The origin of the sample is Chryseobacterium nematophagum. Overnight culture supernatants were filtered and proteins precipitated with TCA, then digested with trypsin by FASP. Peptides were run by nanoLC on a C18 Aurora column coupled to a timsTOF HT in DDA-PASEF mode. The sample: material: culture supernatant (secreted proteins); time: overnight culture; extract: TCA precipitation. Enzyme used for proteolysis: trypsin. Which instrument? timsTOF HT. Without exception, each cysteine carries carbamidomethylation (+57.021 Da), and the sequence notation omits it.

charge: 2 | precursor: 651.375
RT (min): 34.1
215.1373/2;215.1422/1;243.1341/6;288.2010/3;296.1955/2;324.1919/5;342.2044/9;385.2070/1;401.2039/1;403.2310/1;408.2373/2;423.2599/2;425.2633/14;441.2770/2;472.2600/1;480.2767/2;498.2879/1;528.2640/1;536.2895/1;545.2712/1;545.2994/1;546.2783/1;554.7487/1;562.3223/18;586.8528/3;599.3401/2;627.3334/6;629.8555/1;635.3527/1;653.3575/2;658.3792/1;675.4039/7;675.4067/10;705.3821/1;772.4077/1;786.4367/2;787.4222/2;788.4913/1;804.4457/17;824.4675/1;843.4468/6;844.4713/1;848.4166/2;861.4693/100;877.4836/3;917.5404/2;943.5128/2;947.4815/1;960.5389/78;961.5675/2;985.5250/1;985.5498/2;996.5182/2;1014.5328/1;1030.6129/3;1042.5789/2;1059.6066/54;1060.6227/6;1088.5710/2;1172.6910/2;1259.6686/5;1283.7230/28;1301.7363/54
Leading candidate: EIVVGEIHHIR
Probability: 99%
Also possible: n/a
Molecular formula: C58H96N18O16
Calculated monoisotopic mass: 1300.7252 Da
Bonds covered: 9 of 10
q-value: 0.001
Organism: Chryseobacterium nematophagum
Neutral mass: 1300.735 Da
Specificity: one end was not made by the enzyme
Order taken from the database: I10-R11
Matched peaks: 288.2010: y2+ | 425.2633: y3+ | 562.3223: y4+ | 675.4039: y5+ | 804.4457: y6+ | 861.4693: y7+ | 960.5389: y8+ | 1059.6066: y9+ | 1172.6910: y10+ | 586.8528: y10++ | 243.1341: b2+ | 342.2044: b3+ | 441.2770: b4+ | 498.2879: b5+ | 627.3334: b6+ | 877.4836: b8+ | 1014.5328: b9+ | 408.2373: y3-NH3+ | 545.2994: y4-NH3+ | 658.3792: y5-NH3+ | 786.4367: y6-H2O+ | 787.4222: y6-NH3+ | 843.4468: y7-H2O+ | 943.5128: y8-NH3+ | 472.2600: y8-NH3++ | 1042.5789: y9-NH3+ | 324.1919: b3-H2O+ | 423.2599: b4-H2O+ | 480.2767: b5-H2O+ | 996.5182: b9-H2O+ | 215.1373: a2+ | 599.3401: a6+ | 1301.7363: precursor+ | 385.2070: int. VVGE